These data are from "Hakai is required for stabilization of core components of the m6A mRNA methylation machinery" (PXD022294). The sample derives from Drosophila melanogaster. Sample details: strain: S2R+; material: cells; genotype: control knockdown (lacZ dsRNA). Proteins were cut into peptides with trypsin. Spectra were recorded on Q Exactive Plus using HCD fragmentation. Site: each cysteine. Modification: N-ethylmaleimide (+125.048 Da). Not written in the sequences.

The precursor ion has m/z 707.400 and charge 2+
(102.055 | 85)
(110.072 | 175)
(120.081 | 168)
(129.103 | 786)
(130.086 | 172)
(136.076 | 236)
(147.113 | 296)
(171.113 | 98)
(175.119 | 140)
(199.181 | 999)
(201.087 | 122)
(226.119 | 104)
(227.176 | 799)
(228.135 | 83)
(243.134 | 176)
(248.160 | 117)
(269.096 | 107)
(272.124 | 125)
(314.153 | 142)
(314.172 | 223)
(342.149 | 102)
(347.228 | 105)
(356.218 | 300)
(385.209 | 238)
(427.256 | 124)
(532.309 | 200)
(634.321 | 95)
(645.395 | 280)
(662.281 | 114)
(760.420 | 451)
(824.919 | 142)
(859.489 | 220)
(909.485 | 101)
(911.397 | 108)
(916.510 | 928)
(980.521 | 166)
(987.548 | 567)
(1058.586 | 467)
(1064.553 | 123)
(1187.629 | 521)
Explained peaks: 199.181 is a2 | 916.510 is y9 | 227.176 is b2 | 129.103 is y1-H2O | 987.548 is y10 | 1187.629 is y12 | 1058.586 is y11 | 760.420 is y7 | 356.218 is b3 | 147.113 is y1 | 645.395 is y6 | 385.209 is internal LEAA | 314.172 is internal LEA | 859.489 is y8 | 532.309 is y5 | 243.134 is internal LE | 130.086 is y1-NH3 | 272.124 is internal EAA | 427.256 is b4 | 201.087 is internal EA | 248.160 is y2 | 347.228 is y3 | 171.113 is internal LG | 102.055 is E immonium | 228.135 is internal QV
Candidate peptides:
1. ILEAAGVDLGQVTK: firm, 99%
Modifications: none
Theoretical neutral mass: 1412.7875 Da
Bond coverage: 11 of 13
Protein match: Protein BCL9 homolog (lgs, Q961D9)
Protein positions: 484-497
Species: Drosophila melanogaster
Neutral mass: 1412.785 Da
Order not shown by the fragments: G10-Q11